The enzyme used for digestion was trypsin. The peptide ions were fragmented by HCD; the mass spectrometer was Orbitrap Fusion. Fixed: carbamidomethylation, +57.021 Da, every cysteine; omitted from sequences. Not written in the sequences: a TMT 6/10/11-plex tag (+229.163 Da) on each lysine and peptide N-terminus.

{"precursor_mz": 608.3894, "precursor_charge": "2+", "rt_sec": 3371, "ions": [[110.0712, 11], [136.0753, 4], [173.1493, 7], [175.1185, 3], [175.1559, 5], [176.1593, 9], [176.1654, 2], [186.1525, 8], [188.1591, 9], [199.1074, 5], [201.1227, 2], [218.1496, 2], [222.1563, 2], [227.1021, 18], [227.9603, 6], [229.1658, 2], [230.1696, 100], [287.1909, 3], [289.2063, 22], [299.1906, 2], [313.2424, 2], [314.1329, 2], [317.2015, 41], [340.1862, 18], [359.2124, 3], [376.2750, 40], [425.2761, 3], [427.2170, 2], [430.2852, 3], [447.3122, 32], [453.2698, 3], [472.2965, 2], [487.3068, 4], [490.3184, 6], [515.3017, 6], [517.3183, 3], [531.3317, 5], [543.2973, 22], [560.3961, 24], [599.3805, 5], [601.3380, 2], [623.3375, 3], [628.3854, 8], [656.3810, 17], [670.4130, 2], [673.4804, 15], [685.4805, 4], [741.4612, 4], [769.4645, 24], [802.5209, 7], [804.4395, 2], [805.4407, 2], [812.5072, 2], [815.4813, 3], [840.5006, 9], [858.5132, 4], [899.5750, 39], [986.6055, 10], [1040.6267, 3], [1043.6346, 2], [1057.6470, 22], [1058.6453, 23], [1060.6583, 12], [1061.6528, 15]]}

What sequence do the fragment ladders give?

Charge 2+ and m/z 608.3894 put the neutral mass of the precursor at 1214.764 Da.

y series, C-terminal end first, starting from the mass of water plus a proton (19.018):
y1 376.2750: +357.2572 = K(+229.16)
y2 447.3122: +71.0372 = A
y3 560.3961: +113.0839 = L/I
y4 673.4804: +113.0843 = L/I
y5 802.5209: +129.0405 = E
y6 899.5750: +97.0541 = P
Interval from the last y ion to the full peptide (MH+): 316.20 = S with the terminal +229.16

The b ladder begins at 1.007 (a proton) and is read from the N-terminus:
b1 317.2015: +316.1942 = S with the terminal +229.16
b3 543.2973: +226.0958 = maybe E + P; order not shown
b4 656.3810: +113.0837 = L/I
b5 769.4645: +113.0835 = L/I
b6 840.5006: +71.0361 = A
Between the last b ion and the whole peptide (MH+ - H2O): 357.26 = K(+229.16)

The matched peptide reads SPELLAK and has a calculated mass of 1214.764 Da. The ladders do not distinguish L from I.

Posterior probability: 99%
Annotation: 199.1074 = int. PE-CO | 227.1021 = int. PE | 230.1696 = cleaved tag | 289.2063 = a1 | 317.2015 = b1 | 340.1862 = int. PEL | 376.2750 = y1 | 430.2852 = y2-NH3 | 447.3122 = y2 | 453.2698 = int. PELL | 515.3017 = a3 | 543.2973 = b3 | 560.3961 = y3 | 599.3805 = p-H2O++ | 628.3854 = a4 | 656.3810 = b4 | 673.4804 = y4 | 769.4645 = b5 | 802.5209 = y5 | 812.5072 = a6 | 840.5006 = b6 | 899.5750 = y6